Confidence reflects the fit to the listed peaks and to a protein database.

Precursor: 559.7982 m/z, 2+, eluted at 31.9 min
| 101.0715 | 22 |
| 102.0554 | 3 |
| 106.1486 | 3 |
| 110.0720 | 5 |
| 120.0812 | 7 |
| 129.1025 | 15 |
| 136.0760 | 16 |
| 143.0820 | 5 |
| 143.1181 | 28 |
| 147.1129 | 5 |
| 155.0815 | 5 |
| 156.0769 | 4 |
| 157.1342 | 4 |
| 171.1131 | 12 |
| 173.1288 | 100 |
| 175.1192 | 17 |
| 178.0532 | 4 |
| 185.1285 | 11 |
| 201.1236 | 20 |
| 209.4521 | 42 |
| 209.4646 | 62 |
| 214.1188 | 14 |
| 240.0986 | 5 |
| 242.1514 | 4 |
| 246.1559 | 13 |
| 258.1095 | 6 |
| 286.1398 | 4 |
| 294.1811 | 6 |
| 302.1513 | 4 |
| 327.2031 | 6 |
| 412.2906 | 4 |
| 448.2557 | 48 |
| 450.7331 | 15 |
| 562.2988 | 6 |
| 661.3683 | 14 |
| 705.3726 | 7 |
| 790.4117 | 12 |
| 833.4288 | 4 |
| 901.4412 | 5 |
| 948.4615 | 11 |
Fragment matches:
imm. Q 101.0715
imm. E 102.0554
imm. F 120.0812
y1-18 129.1025
y1 147.1129
PG internal 155.0815
a2 173.1288
b2 201.1236
VN internal 214.1188
QE-18 internal 240.0986
LQ internal 242.1514
QE internal 258.1095
y2 294.1811
PGF internal 302.1513
y4 448.2557
y8-18^2 450.7331
y5 562.2988
y6 661.3683
y7 790.4117
y8-17 901.4412
Best hit: SLQEVNPGFK
Probability correct: 0.99
Modifications: none; Chemical formula: C50H79N13O16; Calculated mass: 1117.5768 Da; Explained intensity: 55%; Residues whose order the peaks leave open: S1-L2, P7-G8

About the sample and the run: The sample was prepared from Macrostomum lignano. Conditions of this sample: strain: DV1; material: tail tissue; extract: deglycosylated. Enzyme used for proteolysis: trypsin. How were the spectra acquired? On Q Exactive, using HCD.